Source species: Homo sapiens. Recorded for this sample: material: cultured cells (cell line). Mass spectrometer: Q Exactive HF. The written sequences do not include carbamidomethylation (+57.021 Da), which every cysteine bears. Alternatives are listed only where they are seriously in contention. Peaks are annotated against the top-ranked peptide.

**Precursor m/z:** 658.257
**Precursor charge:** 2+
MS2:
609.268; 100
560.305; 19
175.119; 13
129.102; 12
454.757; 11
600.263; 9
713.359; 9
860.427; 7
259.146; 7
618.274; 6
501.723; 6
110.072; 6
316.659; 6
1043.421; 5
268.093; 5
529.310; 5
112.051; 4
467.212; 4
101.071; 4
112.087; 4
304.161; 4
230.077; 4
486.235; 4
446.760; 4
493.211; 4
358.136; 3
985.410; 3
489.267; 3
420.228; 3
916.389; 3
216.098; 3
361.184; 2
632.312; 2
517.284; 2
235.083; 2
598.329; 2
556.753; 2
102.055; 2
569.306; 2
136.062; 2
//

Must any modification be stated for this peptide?
Yes, the peptide carries phosphorylation on S3.

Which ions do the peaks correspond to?
175.119: y1 | 304.161: y2 | 361.184: y3 | 517.284: y4 | 632.312: y5 | 316.659: y5(2+) | 467.212: y7(2+) | 216.098: b2 | 916.389: y7-17 | 501.723: y8-98(2+) | 1043.421: b9-98 | 609.268: prec-98(2+) | 101.071: Imm-Q | 102.055: Imm-E | 112.087: Imm-R-17

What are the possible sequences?
SQS(+79.97)WDDRGER [98%]

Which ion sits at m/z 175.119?
It is y1 at m/z 175.119: the last residue (R), charge 1+.

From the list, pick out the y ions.
y1, y2, y3, y4, y5 and y7.

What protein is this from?
GRB10-interacting GYF protein 1 (GIGYF1, O75420), residues 155 to 164.

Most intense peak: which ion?
Assignment for m/z 609.268: prec-98(2+), i.e. the whole peptide after loss of phosphoric acid.